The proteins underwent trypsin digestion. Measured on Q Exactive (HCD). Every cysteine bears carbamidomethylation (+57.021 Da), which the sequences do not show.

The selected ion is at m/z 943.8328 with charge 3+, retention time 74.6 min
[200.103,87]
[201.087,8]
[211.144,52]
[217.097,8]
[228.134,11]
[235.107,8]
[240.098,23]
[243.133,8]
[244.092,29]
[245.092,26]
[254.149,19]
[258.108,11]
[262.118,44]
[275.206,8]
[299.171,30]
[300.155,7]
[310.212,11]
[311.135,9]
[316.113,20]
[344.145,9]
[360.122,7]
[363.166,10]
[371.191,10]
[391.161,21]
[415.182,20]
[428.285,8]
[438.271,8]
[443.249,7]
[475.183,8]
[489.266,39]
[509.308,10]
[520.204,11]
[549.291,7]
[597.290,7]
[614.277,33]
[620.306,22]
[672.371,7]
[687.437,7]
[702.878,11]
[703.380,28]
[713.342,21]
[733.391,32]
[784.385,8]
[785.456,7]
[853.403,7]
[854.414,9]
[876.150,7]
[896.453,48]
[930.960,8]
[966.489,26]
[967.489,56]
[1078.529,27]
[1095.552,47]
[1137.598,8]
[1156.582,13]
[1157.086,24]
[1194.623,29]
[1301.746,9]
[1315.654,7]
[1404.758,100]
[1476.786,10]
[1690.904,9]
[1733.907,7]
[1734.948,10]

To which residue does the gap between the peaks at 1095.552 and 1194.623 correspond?
Gap: 99.071 | Match: valine (V) | Residue mass: 99.068

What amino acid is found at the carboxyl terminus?
Lysine, i.e. K.

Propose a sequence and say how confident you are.
AQVDEAVASLIEQAPLVQAYLMDQVK
ID confidence: almost certain

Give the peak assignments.
b2 at 200.103; int(EA) at 201.087; int(PL) at 211.144; int(QV) at 228.134; int(AY) at 235.107; int(EQ-H2O) at 240.098; int(IE) at 243.133; int(DQ) at 244.092; int(EQ) at 258.108; b3 at 299.171; int(EAV) at 300.155; int(PLV) at 310.212; int(DEA) at 316.113; int(VDE) at 344.145; int(QAY) at 363.166; int(IEQ) at 371.191; int(VDEA) at 415.182; int(PLVQ) at 438.271; int(SLIE) at 443.249; y4 at 489.266; int(PLVQA) at 509.308; b6 at 614.277; y5 at 620.306; int(PLVQAY) at 672.371; y12 2+ at 702.878; b7 at 713.342; y6 at 733.391; b8 at 784.385; b9-H2O at 853.403; y7 at 896.453; b10-H2O at 966.489; y8 at 967.489; y9-NH3 at 1078.529; y9 at 1095.552; y10 at 1194.623; y12 at 1404.758

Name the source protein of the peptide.
Extracellular solute-binding protein family 1 (Cthe_0747, A3DDF3, Acetivibrio thermocellus), residues 194 to 219.

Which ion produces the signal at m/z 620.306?
Ion y5 is the peak at m/z 620.306: the last 5 residues (MDQVK), charge 1+.

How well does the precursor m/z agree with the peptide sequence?
Calc. m/z 943.8283, error +4.8 ppm.